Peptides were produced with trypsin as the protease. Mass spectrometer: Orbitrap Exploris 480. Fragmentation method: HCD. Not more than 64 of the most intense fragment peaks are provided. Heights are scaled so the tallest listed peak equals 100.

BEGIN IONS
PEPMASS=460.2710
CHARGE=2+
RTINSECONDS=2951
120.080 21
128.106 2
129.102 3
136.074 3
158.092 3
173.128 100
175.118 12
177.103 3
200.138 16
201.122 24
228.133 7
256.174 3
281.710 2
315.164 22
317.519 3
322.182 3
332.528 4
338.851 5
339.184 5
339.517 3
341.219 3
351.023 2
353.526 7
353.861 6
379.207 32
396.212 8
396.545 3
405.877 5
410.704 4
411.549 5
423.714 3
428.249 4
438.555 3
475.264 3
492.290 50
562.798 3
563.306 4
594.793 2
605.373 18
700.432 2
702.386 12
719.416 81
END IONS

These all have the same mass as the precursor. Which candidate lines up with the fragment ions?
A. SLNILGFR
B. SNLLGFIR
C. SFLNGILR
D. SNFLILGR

It is A, SLNILGFR. Matches (b and y ions) = 9 for A, 5 for B, 1 for C and 1 for D.

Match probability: 0.99
Labelled peaks:
m/z 175.118: y1
m/z 322.182: y2
m/z 379.207: y3
m/z 492.290: y4
m/z 605.373: y5
m/z 719.416: y6
m/z 201.122: b2
m/z 315.164: b3
m/z 428.249: b4
m/z 158.092: y1-17
m/z 475.264: y4-17
m/z 702.386: y6-17
m/z 173.128: a2
m/z 200.138: internal-LN-28
m/z 228.133: internal-LN
m/z 341.219: internal-LNI
m/z 120.080: imm F